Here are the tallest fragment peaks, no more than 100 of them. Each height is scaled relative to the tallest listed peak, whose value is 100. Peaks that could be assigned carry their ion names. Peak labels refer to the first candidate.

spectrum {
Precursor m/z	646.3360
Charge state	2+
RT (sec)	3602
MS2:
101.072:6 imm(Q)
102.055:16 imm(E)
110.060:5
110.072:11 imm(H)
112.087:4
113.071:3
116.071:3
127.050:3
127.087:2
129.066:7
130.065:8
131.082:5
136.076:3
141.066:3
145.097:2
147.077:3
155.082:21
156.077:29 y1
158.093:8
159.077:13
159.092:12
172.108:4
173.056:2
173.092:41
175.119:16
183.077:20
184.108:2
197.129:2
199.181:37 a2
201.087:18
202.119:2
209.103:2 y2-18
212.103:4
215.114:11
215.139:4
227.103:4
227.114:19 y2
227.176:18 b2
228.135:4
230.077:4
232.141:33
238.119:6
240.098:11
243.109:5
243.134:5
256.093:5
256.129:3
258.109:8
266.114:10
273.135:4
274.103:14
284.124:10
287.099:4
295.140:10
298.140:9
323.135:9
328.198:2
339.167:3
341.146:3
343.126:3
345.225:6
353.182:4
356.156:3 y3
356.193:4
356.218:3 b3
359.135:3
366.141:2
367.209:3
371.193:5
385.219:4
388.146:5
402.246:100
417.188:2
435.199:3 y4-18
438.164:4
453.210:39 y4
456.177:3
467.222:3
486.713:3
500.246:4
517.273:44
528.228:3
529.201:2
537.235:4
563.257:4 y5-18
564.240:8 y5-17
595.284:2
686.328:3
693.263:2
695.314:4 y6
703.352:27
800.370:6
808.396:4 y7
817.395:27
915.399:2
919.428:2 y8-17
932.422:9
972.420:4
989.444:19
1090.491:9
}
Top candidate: LLEQLNQPEAH, near certain
PTMs: none
Elemental formula: C56H90N16O19
Calculated mass: 1290.6568 Da
Mass error: +0.5 ppm
Cleavages seen: 8 of 10
Order taken from the database: N6-Q7

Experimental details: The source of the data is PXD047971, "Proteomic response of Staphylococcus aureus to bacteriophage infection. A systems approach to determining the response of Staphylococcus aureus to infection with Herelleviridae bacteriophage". This one is from Staphylococcus aureus. Sample conditions: strain: SA191REV (sequence type 239); material: cells; medium: LB. Proteins were subjected to digestion with trypsin. The instrument used was Q Exactive HF.